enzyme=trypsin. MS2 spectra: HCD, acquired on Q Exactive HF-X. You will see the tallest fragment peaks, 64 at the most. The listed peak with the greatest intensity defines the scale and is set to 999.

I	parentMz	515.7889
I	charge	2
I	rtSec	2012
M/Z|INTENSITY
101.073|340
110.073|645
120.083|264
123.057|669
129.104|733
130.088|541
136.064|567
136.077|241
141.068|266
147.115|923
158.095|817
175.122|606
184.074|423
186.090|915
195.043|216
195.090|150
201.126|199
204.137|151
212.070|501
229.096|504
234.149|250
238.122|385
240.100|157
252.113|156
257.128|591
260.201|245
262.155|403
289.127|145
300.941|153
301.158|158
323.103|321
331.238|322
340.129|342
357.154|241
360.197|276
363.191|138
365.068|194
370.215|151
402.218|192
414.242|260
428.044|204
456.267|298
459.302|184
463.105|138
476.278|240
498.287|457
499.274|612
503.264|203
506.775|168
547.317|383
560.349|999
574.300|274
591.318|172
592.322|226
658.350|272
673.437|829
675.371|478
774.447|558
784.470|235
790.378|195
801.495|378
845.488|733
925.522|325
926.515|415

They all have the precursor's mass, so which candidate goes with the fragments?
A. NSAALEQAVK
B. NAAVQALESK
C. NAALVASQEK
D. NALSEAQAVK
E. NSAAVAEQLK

It is B, NAAVQALESK. Matching the b and y ions to the spectrum gives 1 for A, 10 for B, 6 for C, 3 for D and 2 for E.

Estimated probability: 99%
Marked peaks: Imm-Q at 101.07, y1-H2O at 129.10, y1-NH3 at 130.09, y1 at 147.12, a2 at 158.10, b2 at 186.09, y2 at 234.15, b3-NH3 at 240.10, b3 at 257.13, y3 at 363.19, int AAVQ at 370.22, y8-H2O++ at 414.24, y4 at 476.28, y5 at 547.32, y6-NH3 at 658.35, y6 at 675.37, y7 at 774.45, y8 at 845.49